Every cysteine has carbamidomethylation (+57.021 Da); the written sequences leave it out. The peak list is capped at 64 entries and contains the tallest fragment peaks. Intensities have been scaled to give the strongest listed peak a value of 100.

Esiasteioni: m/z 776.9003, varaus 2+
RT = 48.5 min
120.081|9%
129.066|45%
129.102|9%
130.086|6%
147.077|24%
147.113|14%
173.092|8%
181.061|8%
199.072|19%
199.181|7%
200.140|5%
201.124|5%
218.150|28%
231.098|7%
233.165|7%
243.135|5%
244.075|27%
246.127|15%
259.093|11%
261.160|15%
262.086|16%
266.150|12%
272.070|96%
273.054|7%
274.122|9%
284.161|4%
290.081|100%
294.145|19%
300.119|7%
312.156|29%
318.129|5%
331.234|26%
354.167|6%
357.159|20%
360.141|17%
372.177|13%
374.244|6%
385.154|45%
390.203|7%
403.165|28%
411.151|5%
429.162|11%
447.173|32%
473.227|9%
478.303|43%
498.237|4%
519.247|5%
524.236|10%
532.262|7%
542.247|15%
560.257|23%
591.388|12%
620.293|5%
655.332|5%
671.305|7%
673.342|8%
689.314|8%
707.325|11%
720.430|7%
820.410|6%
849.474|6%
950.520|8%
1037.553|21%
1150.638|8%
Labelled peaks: 290.081: b2, 272.070: b2-H2O, 385.154: b3-H2O, 478.303: y4, 447.173: int. STEE, 218.150: y2, 403.165: b3, 331.234: y3, 1037.553: y9, 360.141: int. TEE, 262.086: a2, 246.127: int. CL-CO, 261.160: int. IF, 147.113: y1, 372.177: int. EEI, 591.388: y5, 259.093: int. EE, 120.081: Imm-F, 473.227: int. TEEI, 129.102: y1-H2O, 274.122: int. CL, 950.520: y8, 1150.638: y10, 720.430: y6, 390.203: int. EIF, 300.119: int. STE-H2O, 231.098: int. TE, 233.165: int. IF-CO, 354.167: int. EEI-H2O, 374.244: int. IFL, 849.474: y7, 130.086: y1-NH3, 243.135: int. EI, 318.129: int. STE, 200.140: y2-H2O, 201.124: y2-NH3, 519.247: int. EEIF, 498.237: b4-H2O
Suggested sequence: ECLLSTEEIFLAK
Reliability: 99%
Modified residues: only the fixed ones
Calculated mass: 1551.7854 Da
Mass error: +0.4 ppm
Explained intensity: 66%
Observed mass: 1551.786 Da
Order taken from the database: E1-C2

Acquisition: Experimental condition: run type: standard. Ions fragmented via HCD. These are synthetic peptides, not a digest.